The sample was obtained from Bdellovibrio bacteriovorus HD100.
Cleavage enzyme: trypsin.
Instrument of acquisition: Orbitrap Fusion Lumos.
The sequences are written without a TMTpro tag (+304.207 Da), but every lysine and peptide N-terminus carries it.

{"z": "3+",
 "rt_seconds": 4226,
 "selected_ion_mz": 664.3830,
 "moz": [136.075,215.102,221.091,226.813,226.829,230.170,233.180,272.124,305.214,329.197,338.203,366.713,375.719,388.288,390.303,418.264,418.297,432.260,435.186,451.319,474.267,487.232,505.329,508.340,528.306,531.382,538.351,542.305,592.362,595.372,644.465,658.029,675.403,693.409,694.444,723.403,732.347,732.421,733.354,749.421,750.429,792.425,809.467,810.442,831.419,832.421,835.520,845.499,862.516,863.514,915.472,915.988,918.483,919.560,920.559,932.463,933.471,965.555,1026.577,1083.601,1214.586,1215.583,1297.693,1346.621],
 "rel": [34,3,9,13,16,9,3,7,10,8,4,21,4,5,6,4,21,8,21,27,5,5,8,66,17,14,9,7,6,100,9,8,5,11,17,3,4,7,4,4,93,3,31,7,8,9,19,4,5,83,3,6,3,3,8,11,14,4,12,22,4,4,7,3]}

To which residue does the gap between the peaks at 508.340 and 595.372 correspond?
The match is serine (S): gap 87.032, residue mass 87.032.

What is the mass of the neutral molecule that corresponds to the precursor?
1990.127 Da. Working: subtract the proton mass 1.00728 from the m/z, then multiply by 3.

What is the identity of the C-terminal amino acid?
Lysine, K.

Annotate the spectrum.
y1 +K = 451.32, y2 +G = 508.34, y3 +S = 595.37, y4 +V = 694.44, y5 +D = 809.47, y7 +GV = 965.56, b1 +L = 418.30, b2 +S = 505.33, b3 +S = 592.36, b4 +T = 693.41, b5 +G = 750.43, b6 +I = 863.51, b7 +Y = 1026.58, b8 +G = 1083.60, b10 +VD = 1297.69, b4-18 = 675.40, b5-18 = 732.42, b6-18 = 845.50, a1 = 390.30, a6 = 835.52, VD internal = 215.10, YG internal = 221.09, GVD internal = 272.12, YGVD internal = 435.19, imm. Y = 136.08, whole tag = 305.21

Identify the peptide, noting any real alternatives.
LSSTGIYGVDVSGK (0.99)

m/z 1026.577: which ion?
m/z 1026.577 is due to b7, that is, the first 7 residues (LSSTGIY), charge 1+.

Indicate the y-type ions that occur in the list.
y1, y2, y3, y4, y5 and y7.